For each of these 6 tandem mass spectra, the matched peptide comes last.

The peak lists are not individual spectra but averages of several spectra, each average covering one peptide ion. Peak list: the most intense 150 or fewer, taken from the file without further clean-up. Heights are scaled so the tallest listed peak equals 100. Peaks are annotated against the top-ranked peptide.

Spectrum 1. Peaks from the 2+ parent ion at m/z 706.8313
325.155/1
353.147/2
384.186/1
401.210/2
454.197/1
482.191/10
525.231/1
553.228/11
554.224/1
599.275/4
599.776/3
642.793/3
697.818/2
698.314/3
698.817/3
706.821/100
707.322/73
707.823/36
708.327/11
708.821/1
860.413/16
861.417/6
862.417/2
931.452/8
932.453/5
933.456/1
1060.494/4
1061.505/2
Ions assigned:
- 401.210: y(3)
- 860.413: y(7)
- 931.452: y(8)
- 1060.494: y(9)
- 599.275: y(10)^2
- 642.793: y(11)^2
- 353.147: b(4)
- 482.191: b(5)
- 553.228: b(6)
- 384.186: y(3)-NH3
- 325.155: a(4)
- 454.197: a(5)
- 525.231: a(6)
- 697.818: p-H2O^2
- 698.314: p-NH3^2
- 706.821: p^2
- 554.224: b(6) iso1
- 599.776: y(10)^2 iso1
- 698.817: p-NH3^2 iso1
- 707.322: p^2 iso1
- 707.823: p^2 iso2
- 708.327: p^2 iso3
- 861.417: y(7) iso1
- 862.417: y(7) iso2
- 932.453: y(8) iso1
- 933.456: y(8) iso2
- 1061.505: y(9) iso1
Assignment: GASHEAPFSQPER
P(correct): 99%
Next best: -

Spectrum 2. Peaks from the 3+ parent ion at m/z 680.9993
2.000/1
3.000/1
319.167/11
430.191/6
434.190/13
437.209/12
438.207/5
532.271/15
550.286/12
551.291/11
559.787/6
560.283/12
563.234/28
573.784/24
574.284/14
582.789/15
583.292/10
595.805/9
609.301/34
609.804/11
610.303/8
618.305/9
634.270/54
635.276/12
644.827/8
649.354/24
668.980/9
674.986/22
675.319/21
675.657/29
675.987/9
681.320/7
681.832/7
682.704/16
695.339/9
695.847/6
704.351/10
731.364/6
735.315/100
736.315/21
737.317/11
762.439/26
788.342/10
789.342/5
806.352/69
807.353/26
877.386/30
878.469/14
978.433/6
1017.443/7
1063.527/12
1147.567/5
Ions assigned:
- 319.167: y(3)
- 434.190: y(4)
- 563.234: y(5)
- 634.270: y(6)
- 735.315: y(7)
- 806.352: y(8)
- 877.386: y(9)
- 978.433: y(10)
- 437.209: b(4)
- 550.286: b(5)
- 649.354: b(6)
- 762.439: b(7)
- 1063.527: b(10)
- 532.271: b(10)^2
- 582.789: b(11)^2
- 618.305: b(12)^2
- 704.351: b(14)^2
- 788.342: y(8)-H2O
- 430.191: y(9)-H2O^2
- 1017.443: y(11)-H2O
- 573.784: b(11)-H2O^2
- 609.301: b(12)-H2O^2
- 644.827: b(13)-H2O^2
- 695.339: b(14)-H2O^2
- 674.986: p-H2O^3
- 438.207: b(4) iso1
- 574.284: b(11)-H2O^2 iso1
- 583.292: b(11)^2 iso1
- 609.804: b(12)-H2O^2 iso1
- 610.303: b(12)-H2O^2 iso2
- 635.276: y(6) iso1
- 675.319: p-H2O^3 iso1
- 675.657: p-H2O^3 iso2
- 675.987: p-H2O^3 iso3
- 695.847: b(14)-H2O^2 iso1
- 736.315: y(7) iso1
- 737.317: y(7) iso2
- 789.342: y(8)-H2O iso1
- 807.353: y(8) iso1
Assignment: EGHLIVIDEGTAATAEDGSR
P(correct): 99%
Next best: -

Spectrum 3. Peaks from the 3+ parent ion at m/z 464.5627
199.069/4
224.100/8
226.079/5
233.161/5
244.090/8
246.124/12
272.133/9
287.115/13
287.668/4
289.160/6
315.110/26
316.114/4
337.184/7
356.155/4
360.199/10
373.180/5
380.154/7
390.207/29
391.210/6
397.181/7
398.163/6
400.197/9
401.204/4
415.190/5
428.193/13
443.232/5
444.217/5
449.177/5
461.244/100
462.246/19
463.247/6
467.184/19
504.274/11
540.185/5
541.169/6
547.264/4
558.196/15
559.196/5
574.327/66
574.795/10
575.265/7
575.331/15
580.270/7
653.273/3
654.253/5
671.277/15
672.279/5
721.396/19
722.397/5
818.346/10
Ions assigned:
- 289.160: y(2)
- 390.207: y(3)
- 461.244: y(4)
- 574.327: y(5)
- 287.668: y(5)^2
- 721.396: y(6)
- 574.795: y(10)^2
- 244.090: b(2)
- 398.163: b(4)
- 558.196: b(5)
- 671.277: b(6)
- 818.346: b(7)
- 272.133: y(2)-NH3
- 373.180: y(3)-NH3
- 443.232: y(4)-H2O
- 444.217: y(4)-NH3
- 226.079: b(2)-H2O
- 380.154: b(4)-H2O
- 540.185: b(5)-H2O
- 541.169: b(5)-NH3
- 653.273: b(6)-H2O
- 654.253: b(6)-NH3
- 315.110: internal-PGC[Carbamidomethyl]
- 428.193: internal-PGC[Carbamidomethyl]L
- 575.265: internal-PGC[Carbamidomethyl]LF
- 316.114: internal-PGC[Carbamidomethyl] iso1
- 391.210: y(3) iso1
- 462.246: y(4) iso1
- 463.247: y(4) iso2
- 559.196: b(5) iso1
- 575.331: y(5) iso1
- 672.279: b(6) iso1
- 722.397: y(6) iso1
Assignment: ENPGC[Carbamidomethyl]LFIATNR
P(correct): 99%
Next best: -

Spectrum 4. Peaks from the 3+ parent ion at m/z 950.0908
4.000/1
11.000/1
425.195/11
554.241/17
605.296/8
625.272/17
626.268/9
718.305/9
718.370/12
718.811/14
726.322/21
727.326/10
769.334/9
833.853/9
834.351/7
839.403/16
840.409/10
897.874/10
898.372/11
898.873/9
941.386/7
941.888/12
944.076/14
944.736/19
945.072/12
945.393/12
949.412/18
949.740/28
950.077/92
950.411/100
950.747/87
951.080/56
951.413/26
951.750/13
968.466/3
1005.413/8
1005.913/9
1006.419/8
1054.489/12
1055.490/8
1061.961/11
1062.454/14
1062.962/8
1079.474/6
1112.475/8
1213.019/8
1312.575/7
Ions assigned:
- 425.195: y(3)
- 554.241: y(4)
- 625.272: y(5)
- 726.322: y(6)
- 839.403: y(7)
- 1054.489: y(9)
- 1312.575: y(11)
- 605.296: b(5)
- 718.370: b(6)
- 718.305: b(12)^2
- 897.874: b(15)^2
- 941.386: b(16)^2
- 1005.413: b(17)^2
- 1061.961: b(18)^2
- 1112.475: b(19)^2
- 944.076: p-H2O^3
- 950.077: p^3
- 727.326: internal-PLQIC[Carbamidomethyl]D
- 626.268: y(5) iso1
- 718.811: b(12)^2 iso1
- 840.409: y(7) iso1
- 898.372: b(15)^2 iso1
- 898.873: b(15)^2 iso2
- 941.888: b(16)^2 iso1
- 950.411: p^3 iso1
- 950.747: p^3 iso2
- 951.080: p^3 iso3
- 1005.913: b(17)^2 iso1
- 1006.419: b(17)^2 iso2
- 1055.490: y(9) iso1
- 1062.454: b(18)^2 iso1
- 1062.962: b(18)^2 iso2
Assignment: EHPLQIC[Carbamidomethyl]DGEQQTEESQLTAEYDK
P(correct): 90%
Next best: -

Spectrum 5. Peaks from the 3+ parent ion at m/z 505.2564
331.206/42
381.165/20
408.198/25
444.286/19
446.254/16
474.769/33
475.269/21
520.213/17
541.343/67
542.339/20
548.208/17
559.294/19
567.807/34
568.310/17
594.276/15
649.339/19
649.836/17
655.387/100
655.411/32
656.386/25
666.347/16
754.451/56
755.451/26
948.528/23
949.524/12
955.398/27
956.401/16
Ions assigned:
- 331.206: y(3)
- 444.286: y(4)
- 541.343: y(5)
- 655.387: y(6)
- 754.451: y(7)
- 446.254: y(8)^2
- 948.528: y(9)
- 474.769: y(9)^2
- 567.807: y(10)^2
- 649.339: y(11)^2
- 559.294: y(10)-NH3^2
- 548.208: b(4)-H2O
- 955.398: b(8)-H2O
- 381.165: internal-WGH
- 408.198: internal-GHVN
- 475.269: y(9)^2 iso1
- 542.339: y(5) iso1
- 568.310: y(10)^2 iso1
- 649.836: y(11)^2 iso1
- 656.386: y(6) iso1
- 755.451: y(7) iso1
- 949.524: y(9) iso1
- 956.401: b(8)-H2O iso1
Assignment: ESYWGHVNPIGVR
P(correct): 99%
Next best: -

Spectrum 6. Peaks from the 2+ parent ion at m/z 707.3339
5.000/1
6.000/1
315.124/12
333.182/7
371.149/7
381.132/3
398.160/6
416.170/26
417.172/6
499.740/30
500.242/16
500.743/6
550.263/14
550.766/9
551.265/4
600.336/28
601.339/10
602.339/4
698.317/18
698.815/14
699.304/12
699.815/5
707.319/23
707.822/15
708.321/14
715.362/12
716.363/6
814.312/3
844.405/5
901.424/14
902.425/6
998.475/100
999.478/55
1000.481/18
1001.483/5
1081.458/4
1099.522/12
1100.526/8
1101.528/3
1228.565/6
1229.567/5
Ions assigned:
- 333.182: y(3)
- 600.336: y(6)
- 715.362: y(7)
- 844.405: y(8)
- 901.424: y(9)
- 998.475: y(10)
- 499.740: y(10)^2
- 1099.522: y(11)
- 550.263: y(11)^2
- 1228.565: y(12)
- 315.124: b(3)
- 416.170: b(4)
- 814.312: b(8)
- 1081.458: b(11)
- 398.160: b(4)-H2O
- 698.317: p-H2O^2
- 707.319: p^2
- 417.172: b(4) iso1
- 500.242: y(10)^2 iso1
- 500.743: y(10)^2 iso2
- 550.766: y(11)^2 iso1
- 551.265: y(11)^2 iso2
- 601.339: y(6) iso1
- 602.339: y(6) iso2
- 698.815: p-H2O^2 iso1
- 707.822: p^2 iso1
- 708.321: p^2 iso2
- 716.363: y(7) iso1
- 902.425: y(9) iso1
- 999.478: y(10) iso1
- 1000.481: y(10) iso2
- 1001.483: y(10) iso3
- 1100.526: y(11) iso1
- 1101.528: y(11) iso2
- 1229.567: y(12) iso1
Assignment: GQETPGEDPAVASR
P(correct): 99%
Next best: -

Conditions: Taxon: Zea mays. The spectra were recorded with CID fragmentation.